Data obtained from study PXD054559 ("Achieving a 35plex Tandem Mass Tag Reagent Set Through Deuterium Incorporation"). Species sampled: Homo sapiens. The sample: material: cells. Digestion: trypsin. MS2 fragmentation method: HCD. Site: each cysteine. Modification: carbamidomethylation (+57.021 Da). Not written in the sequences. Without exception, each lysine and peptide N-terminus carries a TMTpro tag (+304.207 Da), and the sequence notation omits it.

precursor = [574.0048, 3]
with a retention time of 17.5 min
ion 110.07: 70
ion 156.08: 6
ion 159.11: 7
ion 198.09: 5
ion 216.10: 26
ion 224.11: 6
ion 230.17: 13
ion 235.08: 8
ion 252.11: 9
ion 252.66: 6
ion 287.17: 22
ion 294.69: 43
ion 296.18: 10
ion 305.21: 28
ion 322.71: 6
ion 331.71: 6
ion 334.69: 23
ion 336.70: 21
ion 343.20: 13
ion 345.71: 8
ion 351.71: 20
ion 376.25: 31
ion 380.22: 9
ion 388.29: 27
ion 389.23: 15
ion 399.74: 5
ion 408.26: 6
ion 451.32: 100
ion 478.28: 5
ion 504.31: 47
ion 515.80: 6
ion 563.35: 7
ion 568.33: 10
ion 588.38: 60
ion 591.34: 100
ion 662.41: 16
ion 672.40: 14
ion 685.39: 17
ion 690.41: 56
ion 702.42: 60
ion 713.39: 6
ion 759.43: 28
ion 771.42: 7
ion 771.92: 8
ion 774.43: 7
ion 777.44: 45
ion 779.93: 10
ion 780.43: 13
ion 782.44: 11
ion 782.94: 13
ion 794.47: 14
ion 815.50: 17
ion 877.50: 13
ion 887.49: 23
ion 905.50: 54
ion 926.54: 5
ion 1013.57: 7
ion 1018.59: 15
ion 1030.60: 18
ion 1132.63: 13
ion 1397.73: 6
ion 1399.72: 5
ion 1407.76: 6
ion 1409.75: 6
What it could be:
- AQSVSQINHK (prob. 99%)
Modified residues: only the fixed ones
Elemental formula: C62[13C]14H128N18[15N]4O22
Error: +0.1 ppm
Share of listed intensity explained: 77%
Bond coverage: 9 of 9
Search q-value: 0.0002
Species: Homo sapiens
Precursor neutral mass: 1718.993 Da
Residues the ladder does not order: none
Assignments:
ion 110.07: 70 "imm(H)"
ion 156.08: 6 "n/a"
ion 159.11: 7 "n/a"
ion 198.09: 5 "internal QS-H2O"
ion 216.10: 26 "internal QS"
ion 224.11: 6 "internal NH-CO"
ion 230.17: 13 "n/a"
ion 235.08: 8 "n/a"
ion 252.11: 9 "internal NH"
ion 252.66: 6 "n/a"
ion 287.17: 22 "n/a"
ion 294.69: 43 "y2++"
ion 296.18: 10 "n/a"
ion 305.21: 28 "cleaved tag"
ion 322.71: 6 "n/a"
ion 331.71: 6 "n/a"
ion 334.69: 23 "n/a"
ion 336.70: 21 "n/a"
ion 343.20: 13 "y3-NH3++"
ion 345.71: 8 "n/a"
ion 351.71: 20 "y3++"
ion 376.25: 31 "b1"
ion 380.22: 9 "n/a"
ion 388.29: 27 "n/a"
ion 389.23: 15 "n/a"
ion 399.74: 5 "y4-NH3++"
ion 408.26: 6 "y4++"
ion 451.32: 100 "y1"
ion 478.28: 5 "n/a"
ion 504.31: 47 "b2"
ion 515.80: 6 "y6++"
ion 563.35: 7 "a3"
ion 568.33: 10 "precursor-NH3+++"
ion 588.38: 60 "y2"
ion 591.34: 100 "b3"
ion 662.41: 16 "a4"
ion 672.40: 14 "b4-H2O"
ion 685.39: 17 "y3-NH3"
ion 690.41: 56 "b4"
ion 702.42: 60 "y3"
ion 713.39: 6 "n/a"
ion 759.43: 28 "b5-H2O"
ion 771.42: 7 "n/a"
ion 771.92: 8 "n/a"
ion 774.43: 7 "n/a"
ion 777.44: 45 "b5"
ion 779.93: 10 "n/a"
ion 780.43: 13 "n/a"
ion 782.44: 11 "n/a"
ion 782.94: 13 "n/a"
ion 794.47: 14 "n/a"
ion 815.50: 17 "y4"
ion 877.50: 13 "a6"
ion 887.49: 23 "b6-H2O"
ion 905.50: 54 "b6"
ion 926.54: 5 "y5-NH3"
ion 1013.57: 7 "y6-NH3"
ion 1018.59: 15 "b7"
ion 1030.60: 18 "y6"
ion 1132.63: 13 "b8"
ion 1397.73: 6 "n/a"
ion 1399.72: 5 "n/a"
ion 1407.76: 6 "n/a"
ion 1409.75: 6 "n/a"